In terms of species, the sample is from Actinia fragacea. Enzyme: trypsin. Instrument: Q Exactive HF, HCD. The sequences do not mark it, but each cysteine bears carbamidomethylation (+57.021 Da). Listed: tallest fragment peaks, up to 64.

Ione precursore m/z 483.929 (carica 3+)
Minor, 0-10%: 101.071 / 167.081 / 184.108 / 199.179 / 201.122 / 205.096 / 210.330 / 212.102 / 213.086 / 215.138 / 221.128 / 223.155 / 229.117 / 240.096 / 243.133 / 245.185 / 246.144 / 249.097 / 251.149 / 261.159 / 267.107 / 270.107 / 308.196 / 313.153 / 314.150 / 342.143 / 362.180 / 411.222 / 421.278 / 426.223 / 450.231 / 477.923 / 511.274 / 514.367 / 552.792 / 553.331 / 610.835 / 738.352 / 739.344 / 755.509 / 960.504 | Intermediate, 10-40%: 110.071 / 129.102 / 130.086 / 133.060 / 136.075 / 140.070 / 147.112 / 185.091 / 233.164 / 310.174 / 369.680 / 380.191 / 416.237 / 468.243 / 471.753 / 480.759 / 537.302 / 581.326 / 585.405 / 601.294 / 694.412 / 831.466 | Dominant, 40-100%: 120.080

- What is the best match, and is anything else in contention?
  #1 QTFLEHLLGTYK (prob. 99%)

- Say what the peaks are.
  y1 147.112 | y2 310.174 | y3 411.222 | y4 468.243 | y5 581.326 | y6 694.412 | y7 831.466 | y7++ 416.237 | y8 960.504 | y8++ 480.759 | y9++ 537.302 | y10++ 610.835 | y1-H2O 129.102 | y1-NH3 130.086 | y4-H2O 450.231 | y8-H2O++ 471.753 | b2-H2O 212.102 | b2-NH3 213.086 | b5-H2O 601.294 | b6-H2O 738.352 | b6-NH3 739.344 | b6-H2O++ 369.680 | b7-H2O++ 426.223 | b9-H2O++ 511.274 | a1 101.071 | parent-H2O+++ 477.923 | internal-LE-CO 215.138 | internal-HL-CO 223.155 | internal-FL-CO 233.164 | internal-LE 243.133 | internal-EH-H2O 249.097 | internal-HL 251.149 | internal-FL 261.159 | internal-EH 267.107 | internal-LEH-H2O 362.180 | internal-LEH 380.191 | Imm-H 110.071 | Imm-F 120.080 | Imm-Y 136.075